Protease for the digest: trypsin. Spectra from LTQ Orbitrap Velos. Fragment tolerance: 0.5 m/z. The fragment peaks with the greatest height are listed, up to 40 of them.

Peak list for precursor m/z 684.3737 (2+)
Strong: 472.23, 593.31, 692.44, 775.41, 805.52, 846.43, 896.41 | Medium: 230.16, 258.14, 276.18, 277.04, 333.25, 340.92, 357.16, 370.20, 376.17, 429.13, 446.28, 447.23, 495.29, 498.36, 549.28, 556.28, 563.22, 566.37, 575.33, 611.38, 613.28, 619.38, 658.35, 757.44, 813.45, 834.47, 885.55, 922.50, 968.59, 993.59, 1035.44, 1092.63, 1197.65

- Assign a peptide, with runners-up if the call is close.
  1. AVNDYLVFLGTR (confidence 99%)

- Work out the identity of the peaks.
  593.31 -> y5+, 775.41 -> b7+, 692.44 -> y6+, 805.52 -> y7+, 1092.63 -> b10+, 333.25 -> y3+, 1035.44 -> b9+, 258.14 -> y2-H2O+, 575.33 -> y5-H2O+, 563.22 -> b5+, 658.35 -> b6-H2O+, 446.28 -> y4+, 922.50 -> b8+, 757.44 -> b7-H2O+, 968.59 -> y8+, 1197.65 -> y10+, 276.18 -> y2+

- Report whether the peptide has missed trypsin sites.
  None present.